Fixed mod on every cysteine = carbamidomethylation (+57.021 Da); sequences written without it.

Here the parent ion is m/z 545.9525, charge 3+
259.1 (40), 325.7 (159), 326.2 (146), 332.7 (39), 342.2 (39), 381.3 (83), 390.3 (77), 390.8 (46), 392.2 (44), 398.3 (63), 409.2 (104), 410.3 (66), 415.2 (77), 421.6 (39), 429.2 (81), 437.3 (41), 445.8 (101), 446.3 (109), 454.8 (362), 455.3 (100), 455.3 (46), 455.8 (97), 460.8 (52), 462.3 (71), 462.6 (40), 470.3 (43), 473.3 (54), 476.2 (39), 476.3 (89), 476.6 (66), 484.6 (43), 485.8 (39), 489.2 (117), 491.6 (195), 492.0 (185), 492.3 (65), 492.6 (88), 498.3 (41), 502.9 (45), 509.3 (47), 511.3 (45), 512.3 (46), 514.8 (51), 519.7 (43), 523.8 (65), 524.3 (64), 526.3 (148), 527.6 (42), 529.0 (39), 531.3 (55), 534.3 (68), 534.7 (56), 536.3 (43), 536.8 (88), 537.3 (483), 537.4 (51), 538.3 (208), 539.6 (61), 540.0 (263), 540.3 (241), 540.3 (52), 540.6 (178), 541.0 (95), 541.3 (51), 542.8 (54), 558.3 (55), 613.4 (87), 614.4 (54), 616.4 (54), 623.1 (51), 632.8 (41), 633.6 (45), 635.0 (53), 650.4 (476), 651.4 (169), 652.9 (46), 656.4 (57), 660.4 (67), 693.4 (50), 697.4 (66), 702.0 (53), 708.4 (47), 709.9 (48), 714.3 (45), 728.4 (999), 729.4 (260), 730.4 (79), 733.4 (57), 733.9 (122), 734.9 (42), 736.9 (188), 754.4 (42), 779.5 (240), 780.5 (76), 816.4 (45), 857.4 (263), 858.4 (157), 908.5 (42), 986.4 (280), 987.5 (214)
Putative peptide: GLARGASDEEIKRAY (very strong)
Formula: C69H114N22O24 | Monoisotopic mass: 1634.8376 Da | Share of listed intensity explained: 51% | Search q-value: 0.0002 | Protein match: DnaJ homolog subfamily B member 1 (DNAJB1, P25685) | Position in protein: 10-24 | Species: Homo sapiens | Precursor neutral mass: 1634.836 Da | Order taken from the database: G1-L2, A3-R4, R13-Y15
Assignments: b8 728.4, y4 537.3, y5 650.4, y7(2+) 454.8, b10 986.4, p-H2O(3+) 540.0, b9 857.4, b8+i 729.4, y6 779.5, b10+i 987.5, y5+i 651.4, y5(2+) 325.7, b9+i 858.4, b6 526.3, y3 409.2, y7-H2O(2+) 445.8, b5 455.3, b7 613.4, b4-NH3 381.3, b9(2+) 429.2, y6+i 780.5, b4 398.3, y13(2+) 733.4, b6-NH3 509.3, y8(2+) 512.3, y7 908.5, b5-H2O 437.3

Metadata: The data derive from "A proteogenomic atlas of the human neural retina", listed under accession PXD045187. The sample derives from Homo sapiens. Proteogenomic atlas of the healthy human neural retina, combining long-read RNA sequencing, whole-genome sequencing and shotgun proteomics to find novel transcript and protein isoforms. Neural retina from three donors without visual impairment was digested with several proteases to maximise coverage and searched against a custom database of predicted novel open reading frames. Conditions of this sample: material: neural retina; clinical group: healthy (no visual impairment). Peptides were generated by digestion with chymotrypsin. Mass spectrometer used: timsTOF Pro 2. Low-resolution MS/MS; allow 0.5 m/z on fragment masses.